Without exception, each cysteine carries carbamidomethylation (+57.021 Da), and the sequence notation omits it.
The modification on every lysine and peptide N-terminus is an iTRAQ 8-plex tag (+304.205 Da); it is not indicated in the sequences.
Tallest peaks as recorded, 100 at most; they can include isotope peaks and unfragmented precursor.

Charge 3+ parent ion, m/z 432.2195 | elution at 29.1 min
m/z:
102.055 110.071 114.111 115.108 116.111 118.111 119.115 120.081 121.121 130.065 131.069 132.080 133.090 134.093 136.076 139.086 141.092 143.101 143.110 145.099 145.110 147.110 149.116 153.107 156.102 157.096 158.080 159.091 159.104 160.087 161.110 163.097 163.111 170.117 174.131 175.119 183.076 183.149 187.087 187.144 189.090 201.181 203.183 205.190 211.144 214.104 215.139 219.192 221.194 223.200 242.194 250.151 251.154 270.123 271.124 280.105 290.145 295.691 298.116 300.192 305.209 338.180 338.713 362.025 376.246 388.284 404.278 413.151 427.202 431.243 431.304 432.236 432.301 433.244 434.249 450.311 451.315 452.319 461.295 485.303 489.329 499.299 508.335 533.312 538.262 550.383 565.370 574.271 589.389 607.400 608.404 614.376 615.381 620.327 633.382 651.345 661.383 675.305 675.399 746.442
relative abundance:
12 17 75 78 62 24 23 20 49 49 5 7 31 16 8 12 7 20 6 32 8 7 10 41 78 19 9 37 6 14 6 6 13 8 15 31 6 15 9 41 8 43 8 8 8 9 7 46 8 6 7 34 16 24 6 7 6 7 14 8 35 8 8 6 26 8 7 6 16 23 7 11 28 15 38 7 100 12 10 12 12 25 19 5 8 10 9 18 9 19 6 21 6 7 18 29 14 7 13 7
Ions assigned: 175.119 is y(1) +R | 290.145 is y(2) +D | 427.202 is y(3) +H | 214.104 is y(3)²⁺ | 574.271 is y(4) +F | 675.305 is y(5) +T | 434.249 is b(1) +E | 620.327 is b(2) +W | 102.055 is immonium E | 110.071 is immonium H | 159.091 is immonium W | 305.209 is cleaved tag | 114.111 is reporter ion | 115.108 is reporter ion | 116.111 is reporter ion | 118.111 is reporter ion | 119.115 is reporter ion | 121.121 is reporter ion
Best hit: EWTFHDR
Confidence in the match: 70%
Not ruled out: -
Observed mass: 1293.637 Da

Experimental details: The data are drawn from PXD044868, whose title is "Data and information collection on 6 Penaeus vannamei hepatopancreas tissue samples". The sample comes from Penaeus vannamei. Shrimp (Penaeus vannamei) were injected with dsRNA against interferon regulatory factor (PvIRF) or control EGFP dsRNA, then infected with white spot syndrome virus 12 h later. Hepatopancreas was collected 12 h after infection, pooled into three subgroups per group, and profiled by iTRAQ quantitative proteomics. Peptides were generated by digestion with trypsin. Which instrument? Q Exactive HF.